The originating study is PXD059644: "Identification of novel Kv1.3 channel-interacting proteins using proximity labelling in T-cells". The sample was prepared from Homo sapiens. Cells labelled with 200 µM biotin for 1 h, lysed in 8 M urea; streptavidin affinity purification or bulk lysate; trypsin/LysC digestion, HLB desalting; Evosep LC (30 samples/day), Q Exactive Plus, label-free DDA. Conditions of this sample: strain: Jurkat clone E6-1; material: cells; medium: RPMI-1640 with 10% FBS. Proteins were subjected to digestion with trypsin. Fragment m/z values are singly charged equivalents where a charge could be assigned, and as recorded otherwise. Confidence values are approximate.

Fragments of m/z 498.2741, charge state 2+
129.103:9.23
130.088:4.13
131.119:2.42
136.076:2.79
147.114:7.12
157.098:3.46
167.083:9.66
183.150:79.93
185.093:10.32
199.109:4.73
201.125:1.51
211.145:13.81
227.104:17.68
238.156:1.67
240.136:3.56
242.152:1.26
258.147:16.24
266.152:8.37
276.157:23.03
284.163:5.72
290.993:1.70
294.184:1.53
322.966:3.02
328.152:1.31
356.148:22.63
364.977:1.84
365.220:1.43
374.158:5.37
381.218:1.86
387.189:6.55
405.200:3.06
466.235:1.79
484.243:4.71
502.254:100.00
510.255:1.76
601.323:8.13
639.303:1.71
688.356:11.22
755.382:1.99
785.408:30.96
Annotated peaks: y1 +K 147.114; y2 +E 276.157; y3 +E 405.200; y4 +P 502.254; y5 +V 601.323; y6 +S 688.356; y7 +P 785.408; b2 +PL 211.145; y1-H2O 129.103; y1-NH3 130.088; y2-H2O 258.147; y3-H2O 387.189; y4-H2O 484.243; a2 183.150; int. PS-CO 157.098; int. PS-H2O 167.083; int. PS 185.093; int. PE-CO 199.109; int. PE 227.104; int. PSV-H2O 266.152; int. PSV 284.163; int. PEE 356.148; int. PSVP 381.218; int. PSVPEE 639.303
Possible peptides: {"PLPSVPEEK": "near certain"}
Error: +0.1 ppm
Bonds covered: 7 of 8
Protein match: Serine/threonine-protein kinase PAK 2 (PAK2, Q13177)
Protein's organism: Homo sapiens
Precursor neutral mass: 994.534 Da
Residues the ladder does not order: P1-L2